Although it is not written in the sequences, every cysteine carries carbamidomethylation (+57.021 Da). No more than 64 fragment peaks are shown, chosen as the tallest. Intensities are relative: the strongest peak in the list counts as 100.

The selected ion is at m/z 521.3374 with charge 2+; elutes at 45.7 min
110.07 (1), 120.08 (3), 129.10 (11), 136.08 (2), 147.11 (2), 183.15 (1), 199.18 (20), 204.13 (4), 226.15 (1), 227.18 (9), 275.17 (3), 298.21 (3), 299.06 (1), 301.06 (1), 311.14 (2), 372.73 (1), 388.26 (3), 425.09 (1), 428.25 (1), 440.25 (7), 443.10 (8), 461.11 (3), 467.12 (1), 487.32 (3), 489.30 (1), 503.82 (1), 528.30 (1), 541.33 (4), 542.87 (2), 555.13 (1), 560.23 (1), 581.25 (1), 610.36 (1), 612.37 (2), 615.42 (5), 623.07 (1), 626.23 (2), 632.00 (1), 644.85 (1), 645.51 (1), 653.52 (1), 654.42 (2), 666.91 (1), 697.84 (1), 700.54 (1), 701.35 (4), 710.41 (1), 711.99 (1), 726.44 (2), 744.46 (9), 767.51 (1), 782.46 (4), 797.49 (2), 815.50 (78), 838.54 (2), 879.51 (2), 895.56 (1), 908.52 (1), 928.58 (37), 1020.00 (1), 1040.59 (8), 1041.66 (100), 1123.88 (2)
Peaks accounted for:
y1	147.11
y2	204.13
y3	275.17
y4	388.26
y5	487.32
y6	615.42
y7	744.46
y7^2	372.73
y8	815.50
y9	928.58
b2	227.18
b3	298.21
b6	654.42
b7	767.51
b8	838.54
b9	895.56
y1-H2O	129.10
y8-H2O	797.49
a2	199.18
precursor	1041.66
AEKV internal	428.25
Candidate: LLAEKVLAGK
Probability correct: 99%
Next best: none
Formula: C48H88N12O13; Theoretical neutral mass: 1040.6594 Da; Matched intensity: 78%; Backbone bonds with an ion: 9 of 9; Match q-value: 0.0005; Taxon: Homo sapiens

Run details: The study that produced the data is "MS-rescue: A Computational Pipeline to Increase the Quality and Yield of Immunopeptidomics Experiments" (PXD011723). This one is from Homo sapiens. Immunopeptidomics of the Jurkat T-cell leukemia line, in which HLA class I peptides were isolated after cell lysis with different detergents at concentrations above or below their critical micelle concentration. The data serve to test a computational pipeline that refines peptide-spectrum assignment using the HLA allele binding specificities of the cell line. Digestion protocol: none (no protease). Measured on Orbitrap Fusion Lumos.